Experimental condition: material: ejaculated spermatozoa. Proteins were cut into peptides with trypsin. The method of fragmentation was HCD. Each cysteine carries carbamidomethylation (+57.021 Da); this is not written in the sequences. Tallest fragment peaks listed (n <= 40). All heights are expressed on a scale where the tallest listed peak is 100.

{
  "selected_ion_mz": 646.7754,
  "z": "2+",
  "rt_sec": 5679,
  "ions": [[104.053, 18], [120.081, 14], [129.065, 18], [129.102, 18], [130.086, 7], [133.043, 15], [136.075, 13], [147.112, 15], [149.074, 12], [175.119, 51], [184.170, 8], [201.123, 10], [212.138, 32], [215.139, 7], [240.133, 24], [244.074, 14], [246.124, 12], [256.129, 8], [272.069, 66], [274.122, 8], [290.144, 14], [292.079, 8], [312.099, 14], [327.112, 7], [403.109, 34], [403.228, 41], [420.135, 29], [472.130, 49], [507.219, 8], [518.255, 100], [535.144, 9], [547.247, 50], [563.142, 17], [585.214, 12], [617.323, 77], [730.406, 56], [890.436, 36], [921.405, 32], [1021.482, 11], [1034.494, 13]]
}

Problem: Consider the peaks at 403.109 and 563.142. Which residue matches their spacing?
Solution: Difference 160.033, in line with cysteine (C) with carbamidomethylation (residue mass 160.031).

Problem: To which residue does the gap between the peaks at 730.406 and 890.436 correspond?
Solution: Difference 160.030, in line with cysteine (C) with carbamidomethylation (residue mass 160.031).

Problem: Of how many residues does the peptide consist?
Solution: The peptide has 10 residues.

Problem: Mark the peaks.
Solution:
ion	m/z
imm M	104.053
imm C(cam)	133.043
y_1	175.119
a_2	244.074
CL-CO internal	246.124
b_2	272.069
CL internal	274.122
y_2	290.144
CM internal	292.079
b_3	403.109
y_3	403.228
y_4	518.255
a_4	535.144
b_4	563.142
y_5	617.323
y_6	730.406
y_7	890.436
y_8	1021.482

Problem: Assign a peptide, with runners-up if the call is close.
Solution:
1. (pyro)-QCMCLVDLDR [confident]

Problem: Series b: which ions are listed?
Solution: b2, b3 and b4.

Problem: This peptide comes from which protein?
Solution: Glutathione S-transferase C-terminal domain-containing protein (GSTCD, Q8NEC7), residues 591 to 600.

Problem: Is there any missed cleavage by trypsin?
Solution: The peptide contains none.

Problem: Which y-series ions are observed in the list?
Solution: y1, y2, y3, y4, y5, y6, y7 and y8.